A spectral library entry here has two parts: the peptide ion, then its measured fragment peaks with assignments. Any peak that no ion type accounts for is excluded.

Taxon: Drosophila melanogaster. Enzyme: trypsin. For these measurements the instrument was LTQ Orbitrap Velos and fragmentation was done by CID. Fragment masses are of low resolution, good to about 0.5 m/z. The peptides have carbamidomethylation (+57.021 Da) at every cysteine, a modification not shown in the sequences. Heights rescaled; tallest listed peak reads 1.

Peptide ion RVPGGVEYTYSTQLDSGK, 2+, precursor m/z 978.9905
[406.32 0.201] [y4] / [519.35 0.147] [y5] / [630.41 0.148] [y6-NH3] / [695.47 0.459] [b7] / [748.46 0.285] [y7] /
[835.56 0.519] [y8] / [858.52 0.412] [b8] / [941.60 0.236] [b9-H2O] / [1094.59 0.263] [a10] / [1099.51 0.161] [y10] /
[1122.57 0.562] [b10] / [1123.58 0.436] [b10 isotope] / [1191.53 0.195] [b11-H2O] / [1209.60 0.486] [b11] / [1210.74 0.223] [b11 isotope] /
[1262.59 0.291] [y11] / [1292.60 0.154] [b12-H2O] / [1310.83 0.265] [b12] / [1438.72 0.353] [b13] / [1439.65 0.271] [b13 isotope] /
[1551.87 0.502] [b14] / [1552.72 0.250] [b14 isotope] / [1666.81 1.000] [b15] / [1667.87 0.754] [b15 isotope] / [1701.92 0.263] [y16] /
[1702.82 0.179] [y16 isotope] / [1753.84 0.241] [b16] / [1754.89 0.157] [b16 isotope] / [1810.96 0.165] [b17]
Match probability: 0.99

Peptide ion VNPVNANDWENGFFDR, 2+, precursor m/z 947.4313
[437.32 0.023] [y3] / [507.29 0.011] [b5-NH3] / [584.30 0.012] [y4] / [641.34 0.033] [y5] / [755.39 0.055] [y6] /
[756.40 0.017] [y6 isotope] / [807.37 0.010] [b8-NH3] / [824.40 0.023] [b8] / [832.24 0.132] [y14-H2O(2+) or y14-NH3(2+)] / [841.13 1.000] [y14(2+)] /
[884.34 0.077] [y7] / [885.43 0.028] [y7 isotope] / [898.11 0.033] [y15(2+)] / [1070.41 0.088] [y8] / [1071.40 0.042] [y8 isotope] /
[1139.41 0.014] [b10] / [1185.47 0.047] [y9] / [1186.46 0.031] [y9 isotope] / [1299.47 0.074] [y10] / [1300.44 0.052] [y10 isotope] /
[1370.54 0.057] [y11] / [1371.59 0.043] [y11 isotope] / [1457.62 0.016] [b13] / [1484.54 0.107] [y12] / [1485.57 0.094] [y12 isotope] /
[1680.79 0.020] [y14] / [1681.71 0.018] [y14 isotope]
Match probability: 0.99

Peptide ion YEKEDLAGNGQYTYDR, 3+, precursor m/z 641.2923
[453.25 0.210] [y3] / [530.46 0.147] [b10-H2O(2+)] / [539.40 0.199] [b10(2+)] / [554.28 0.537] [y4] / [555.32 0.162] [y4 isotope] /
[572.98 0.182] [y10(2+)] / [594.50 0.431] [b11-H2O(2+)] / [603.45 0.289] [b11(2+)] / [685.10 0.160] [b12(2+)] / [717.37 1.000] [y5] /
[718.38 0.353] [y5 isotope] / [815.60 0.256] [y14(2+)] / [845.40 0.158] [y6] / [849.44 0.257] [b7] / [902.35 0.126] [y7]
Match probability: 0.99

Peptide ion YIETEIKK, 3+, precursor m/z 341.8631
[136.15 0.321] [imm Y] / [249.30 0.761] [a2] / [310.02 0.229] [y5(2+) or b5-H2O(2+)] / [374.48 0.984] [y6(2+)] / [430.97 1.000] [y7(2+)]
Match probability: 0.90

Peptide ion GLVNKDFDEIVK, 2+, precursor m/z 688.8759
[488.36 0.423] [y4] / [489.36 0.136] [y4 isotope] / [497.37 0.142] [y8(2+)] / [554.39 0.508] [y9(2+)] / [627.34 0.208] [b6] /
[660.26 0.182] [y11(2+)] / [750.43 0.390] [y6] / [751.46 0.193] [y6 isotope] / [848.46 0.184] [y7-NH3] / [865.37 1.000] [y7] /
[866.43 0.477] [y7 isotope] / [889.45 0.429] [b8] / [890.47 0.297] [b8 isotope] / [993.43 0.305] [y8] / [994.50 0.196] [y8 isotope] /
[1018.41 0.285] [b9] / [1019.43 0.163] [b9 isotope] / [1107.53 0.625] [y9] / [1108.52 0.293] [y9 isotope] / [1131.54 0.293] [b10] /
[1132.49 0.187] [b10 isotope] / [1230.53 0.244] [b11] / [1231.58 0.161] [b11 isotope]
Match probability: 0.99